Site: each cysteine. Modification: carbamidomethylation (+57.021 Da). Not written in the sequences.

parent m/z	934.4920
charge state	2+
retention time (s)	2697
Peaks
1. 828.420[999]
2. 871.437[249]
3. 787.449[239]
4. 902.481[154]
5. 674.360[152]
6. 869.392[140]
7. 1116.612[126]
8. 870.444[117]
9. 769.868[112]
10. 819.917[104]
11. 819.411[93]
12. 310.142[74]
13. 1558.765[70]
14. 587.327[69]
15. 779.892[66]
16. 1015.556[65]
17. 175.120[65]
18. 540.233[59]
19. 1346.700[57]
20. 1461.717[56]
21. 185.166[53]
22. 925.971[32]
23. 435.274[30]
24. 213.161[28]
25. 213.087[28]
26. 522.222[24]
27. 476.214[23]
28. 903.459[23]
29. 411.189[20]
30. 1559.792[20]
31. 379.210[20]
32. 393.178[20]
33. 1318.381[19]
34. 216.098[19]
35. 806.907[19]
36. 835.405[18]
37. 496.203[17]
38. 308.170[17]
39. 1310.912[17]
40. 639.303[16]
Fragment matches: 175.120: y1 +R, 587.327: y5, 674.360: y6 +S, 787.449: y7 +L, 902.481: y8 +D, 1015.556: y9 +L, 1116.612: y10 +T, 1346.700: y12 +TE, 1461.717: y13 +D, 1558.765: y14 +P, 779.892: y14^2+, 828.420: y15^2+ +P, 213.161: b2 +VL, 819.411: y15-H2O^2+, 819.917: y15-NH3^2+, 185.166: a2, 925.971: precursor-NH3^2+, 213.087: int(PD), 310.142: int(PPD), 411.189: int(PPDT), 540.233: int(PPDTE)
Putative peptide: VLPPDTETLDLSGNQLR
How sure: confident
Modifications: none | Chemical formula: C80H134N22O29 | Calculated mass: 1866.9687 Da | Error: +0.4 ppm | Bond coverage: 11 of 16 | Organism: Homo sapiens | Precursor neutral mass: 1866.969 Da | Stretches of unproven order: V1-L2, T6-E7, G13-L16

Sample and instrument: The sample analysed here came from Homo sapiens. Fragmentation | HCD.